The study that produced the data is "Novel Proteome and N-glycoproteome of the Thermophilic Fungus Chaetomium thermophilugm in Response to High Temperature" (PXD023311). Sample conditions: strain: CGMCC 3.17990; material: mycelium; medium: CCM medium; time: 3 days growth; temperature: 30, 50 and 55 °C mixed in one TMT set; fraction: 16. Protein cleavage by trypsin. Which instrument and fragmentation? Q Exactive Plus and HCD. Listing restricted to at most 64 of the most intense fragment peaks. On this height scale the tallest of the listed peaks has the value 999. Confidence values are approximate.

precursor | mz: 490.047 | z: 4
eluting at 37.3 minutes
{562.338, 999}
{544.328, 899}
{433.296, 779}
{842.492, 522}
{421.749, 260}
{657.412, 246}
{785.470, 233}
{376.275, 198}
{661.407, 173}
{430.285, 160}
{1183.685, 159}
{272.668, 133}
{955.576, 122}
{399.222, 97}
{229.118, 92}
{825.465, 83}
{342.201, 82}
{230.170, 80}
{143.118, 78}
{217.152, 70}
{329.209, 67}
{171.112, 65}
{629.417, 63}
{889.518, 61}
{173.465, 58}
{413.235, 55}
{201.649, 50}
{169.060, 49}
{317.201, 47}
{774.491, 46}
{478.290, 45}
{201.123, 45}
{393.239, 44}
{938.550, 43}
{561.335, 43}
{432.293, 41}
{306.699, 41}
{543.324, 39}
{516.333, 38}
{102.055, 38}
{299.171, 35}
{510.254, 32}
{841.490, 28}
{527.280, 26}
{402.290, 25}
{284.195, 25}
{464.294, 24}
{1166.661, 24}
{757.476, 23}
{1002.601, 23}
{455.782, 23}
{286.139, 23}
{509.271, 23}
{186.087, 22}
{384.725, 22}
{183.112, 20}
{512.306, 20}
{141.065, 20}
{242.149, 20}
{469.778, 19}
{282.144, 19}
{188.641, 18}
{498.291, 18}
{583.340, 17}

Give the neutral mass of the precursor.
(m/z − 1.00728) × 4 = 1956.159 Da.

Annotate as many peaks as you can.
ion	m/z
y1	376.275
y1++	188.641
y2	433.296
y2++	217.152
y3	562.338
y4	661.407
y5	774.491
y6	889.518
y7	1002.601
b1	317.201
b2	430.285
b3	544.328
b4	657.412
b5	785.470
b6	842.492
b7	955.576
b9	1183.685
y3-H2O++	272.668
b6-NH3	825.465
b7-NH3	938.550
b9-NH3	1166.661
a2	402.290
a3	516.333
a4	629.417
a5	757.476
int GI-CO	143.118
int GI	171.112
int QG	186.087
int LD-CO	201.123
int LD	229.118
int LQ	242.149
int GIL	284.195
int VEG	286.139
int LQG	299.171
int ILD	342.201
int GILD	399.222
imm. E	102.055
tag ion	230.170

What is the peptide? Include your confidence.
(tmt)-SINLQGILDLVEGK(tmt)
Chance of being right: 0.99

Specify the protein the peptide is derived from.
Citrate synthase (CTHT_0010810, G0S0Q0, Chaetomium thermophilum), residues 460 to 473.

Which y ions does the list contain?
y1, y2, y3, y4, y5, y6 and y7.

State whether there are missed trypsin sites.
No site was missed.

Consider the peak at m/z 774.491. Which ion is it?
It is y5 at m/z 774.491: the last 5 residues (LVEGK), charge 1+.